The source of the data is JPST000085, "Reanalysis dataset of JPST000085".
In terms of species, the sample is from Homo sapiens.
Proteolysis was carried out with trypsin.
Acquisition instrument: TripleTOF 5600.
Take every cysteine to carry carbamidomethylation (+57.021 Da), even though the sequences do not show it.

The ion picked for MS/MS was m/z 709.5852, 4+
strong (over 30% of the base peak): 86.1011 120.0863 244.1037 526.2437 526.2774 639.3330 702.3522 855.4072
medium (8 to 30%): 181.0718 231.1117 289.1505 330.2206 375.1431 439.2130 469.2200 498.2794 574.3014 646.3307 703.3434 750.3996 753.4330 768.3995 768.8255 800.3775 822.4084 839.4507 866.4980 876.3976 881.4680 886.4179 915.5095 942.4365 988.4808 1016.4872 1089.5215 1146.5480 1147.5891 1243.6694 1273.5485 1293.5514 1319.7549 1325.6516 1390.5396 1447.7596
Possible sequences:
#1 DQMEYMLQNHVFPLFSSELGYMR (confidence 90%)
Elemental formula: C127H187N31O37S3 | Theoretical neutral mass: 2834.2866 Da | Precursor error: +8.8 ppm | Bonds covered: 7 of 22 | From protein: Importin-7 (IPO7, O95373) | Measured neutral mass: 2834.312 Da
Assigned peaks: 469.2200 y(3)+, 526.2437 y(4)+, 639.3330 y(5)+, 768.8255 b(12)++, 855.4072 y(7)+, 942.4365 y(8)+, 1089.5215 y(9)+, 1146.5480 b(19)-H2O++